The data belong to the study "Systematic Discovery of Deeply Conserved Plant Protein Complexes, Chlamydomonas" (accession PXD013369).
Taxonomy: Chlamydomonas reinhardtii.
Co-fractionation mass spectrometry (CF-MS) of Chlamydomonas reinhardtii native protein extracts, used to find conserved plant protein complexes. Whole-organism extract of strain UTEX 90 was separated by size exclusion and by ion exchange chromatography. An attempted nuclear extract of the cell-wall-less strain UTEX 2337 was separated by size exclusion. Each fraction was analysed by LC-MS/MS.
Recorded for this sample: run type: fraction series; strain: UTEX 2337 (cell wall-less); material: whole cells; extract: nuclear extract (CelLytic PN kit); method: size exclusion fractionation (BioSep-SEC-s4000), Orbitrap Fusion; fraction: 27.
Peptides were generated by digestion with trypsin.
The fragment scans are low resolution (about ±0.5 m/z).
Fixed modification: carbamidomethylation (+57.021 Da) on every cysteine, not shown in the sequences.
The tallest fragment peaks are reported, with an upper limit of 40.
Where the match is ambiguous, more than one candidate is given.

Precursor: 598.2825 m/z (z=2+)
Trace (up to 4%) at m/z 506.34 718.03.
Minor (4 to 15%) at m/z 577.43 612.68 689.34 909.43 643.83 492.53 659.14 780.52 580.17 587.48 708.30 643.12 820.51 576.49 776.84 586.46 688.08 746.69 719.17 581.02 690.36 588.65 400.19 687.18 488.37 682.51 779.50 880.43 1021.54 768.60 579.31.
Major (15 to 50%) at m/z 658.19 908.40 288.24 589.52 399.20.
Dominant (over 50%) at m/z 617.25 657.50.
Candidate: EGAYSAEEALR, secure, 98%
Modifications: none | Mass error: -1.0 ppm | Intensity explained: 39% | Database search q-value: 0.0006 | Protein match: Uncharacterized protein (CHLRE_16g684100v5, A0A2K3CUV0) | Protein positions: 239-249 | Taxon: Chlamydomonas reinhardtii | Precursor neutral mass: 1194.550 Da
Ion assignments:
y2 288.24
y4 488.37
b6 579.31
prec-H2O++ 589.52
y5 617.25
b7 708.30
a9 880.43
b9 908.40
b9 isotope 909.43
b10 1021.54